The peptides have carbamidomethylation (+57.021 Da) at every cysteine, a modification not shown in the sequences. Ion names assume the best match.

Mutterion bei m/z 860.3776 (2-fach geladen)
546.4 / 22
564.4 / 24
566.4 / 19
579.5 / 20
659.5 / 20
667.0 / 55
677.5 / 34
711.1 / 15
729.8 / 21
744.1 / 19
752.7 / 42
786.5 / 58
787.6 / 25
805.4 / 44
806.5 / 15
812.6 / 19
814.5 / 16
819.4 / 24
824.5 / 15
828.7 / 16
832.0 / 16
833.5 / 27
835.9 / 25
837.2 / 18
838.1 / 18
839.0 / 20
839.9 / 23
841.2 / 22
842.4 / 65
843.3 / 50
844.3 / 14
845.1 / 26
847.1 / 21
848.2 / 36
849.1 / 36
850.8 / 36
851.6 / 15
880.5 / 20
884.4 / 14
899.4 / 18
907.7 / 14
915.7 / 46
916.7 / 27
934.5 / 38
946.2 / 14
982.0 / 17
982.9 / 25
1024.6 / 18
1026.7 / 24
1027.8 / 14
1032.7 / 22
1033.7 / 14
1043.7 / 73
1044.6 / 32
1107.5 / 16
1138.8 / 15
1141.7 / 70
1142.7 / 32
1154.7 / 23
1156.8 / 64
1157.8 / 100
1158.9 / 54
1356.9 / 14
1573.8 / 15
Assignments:
m/z 566.4: y4
m/z 786.5: y6
m/z 915.7: y7
m/z 1043.7: y8
m/z 1156.8: y9
m/z 1356.9: y11
m/z 752.7: y12++
m/z 564.4: b5
m/z 677.5: b6
m/z 805.4: b7
m/z 934.5: b8
m/z 1154.7: b10
m/z 1573.8: b13
m/z 546.4: b5-H2O
m/z 659.5: b6-H2O
m/z 806.5: b7 isotope
m/z 916.7: y7 isotope
m/z 1044.6: y8 isotope
Candidate: SEFAEIQEGYNDW[Trp->Kynurenin]K (85%)
PTMs: oxidation to kynurenine on W13
Chemical formula: C76H106N18O28
Theoretical neutral mass: 1718.7424 Da
Error: -1.0 ppm
Explained intensity: 33%
Measured neutral mass: 1718.741 Da
Residues whose order the peaks leave open: S1-E2, A4-E5, G9-Y10, N11-W13

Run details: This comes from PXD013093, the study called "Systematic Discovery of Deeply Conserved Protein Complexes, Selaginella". The sample originates from Selaginella moellendorffii. The sample: run type: fraction series; material: green tissue; extract: native protein extract, size exclusion chromatography; fraction: SEC fraction 30. The protease here was trypsin. Instrument for these spectra: Orbitrap Fusion Lumos. Fragments were measured at unit resolution, so match them within 0.5 m/z.